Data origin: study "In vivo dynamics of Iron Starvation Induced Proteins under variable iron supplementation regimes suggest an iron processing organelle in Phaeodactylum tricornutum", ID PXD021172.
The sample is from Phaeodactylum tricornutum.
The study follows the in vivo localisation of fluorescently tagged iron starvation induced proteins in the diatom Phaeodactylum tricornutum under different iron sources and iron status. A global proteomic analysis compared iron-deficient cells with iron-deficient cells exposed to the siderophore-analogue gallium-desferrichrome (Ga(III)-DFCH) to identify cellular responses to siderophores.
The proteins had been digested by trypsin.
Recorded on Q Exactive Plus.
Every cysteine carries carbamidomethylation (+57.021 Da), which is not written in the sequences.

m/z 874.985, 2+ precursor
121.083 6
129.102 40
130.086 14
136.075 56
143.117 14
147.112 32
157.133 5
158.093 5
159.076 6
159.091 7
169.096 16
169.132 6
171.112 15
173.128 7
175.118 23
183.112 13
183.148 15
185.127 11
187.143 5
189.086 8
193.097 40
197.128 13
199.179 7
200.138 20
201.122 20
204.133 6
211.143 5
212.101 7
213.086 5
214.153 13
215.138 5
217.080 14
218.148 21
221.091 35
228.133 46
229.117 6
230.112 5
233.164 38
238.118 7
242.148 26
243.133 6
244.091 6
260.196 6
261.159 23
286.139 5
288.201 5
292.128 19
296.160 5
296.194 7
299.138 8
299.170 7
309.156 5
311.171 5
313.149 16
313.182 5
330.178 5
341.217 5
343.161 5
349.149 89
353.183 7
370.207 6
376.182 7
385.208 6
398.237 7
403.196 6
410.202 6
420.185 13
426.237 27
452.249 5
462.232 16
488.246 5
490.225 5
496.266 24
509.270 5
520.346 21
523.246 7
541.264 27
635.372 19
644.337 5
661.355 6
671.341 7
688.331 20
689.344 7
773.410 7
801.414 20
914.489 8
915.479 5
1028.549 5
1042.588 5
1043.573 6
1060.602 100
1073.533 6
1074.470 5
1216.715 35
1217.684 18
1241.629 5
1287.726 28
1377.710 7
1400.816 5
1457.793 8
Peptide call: GYQIAGVPTNIDFLIK [firm]
PTMs: none
Bond coverage: 8 of 15
Protein: Biotin carboxylase (PTTT1_LOCUS44121, A0A8J9SUM0)
Location: 423-438
Protein's organism: Phaeodactylum tricornutum
Precursor neutral mass: 1747.955 Da
Residues the ladder does not order: G1-Y2, A5-V7, P8-I11, F13-L14
Peak labels:
| m/z | ion |
|---|---|
| 147.112 | y1 |
| 260.196 | y2 |
| 520.346 | y4 |
| 635.372 | y5 |
| 1060.602 | y9 |
| 1287.726 | y12 |
| 1400.816 | y13 |
| 221.091 | b2 |
| 349.149 | b3 |
| 462.232 | b4 |
| 129.102 | y1-H2O |
| 130.086 | y1-NH3 |
| 1042.588 | y9-H2O |
| 1043.573 | y9-NH3 |
| 193.097 | a2 |
| 228.133 | internal AGV |
| 242.148 | internal IAG |
| 313.149 | internal PTN |
| 341.217 | internal IAGV |
| 343.161 | internal NID |
| 370.207 | internal QIAG |
| 376.182 | internal IDF |
| 490.225 | internal NIDF |
| 688.331 | internal PTNIDF |
| 136.075 | Y immonium |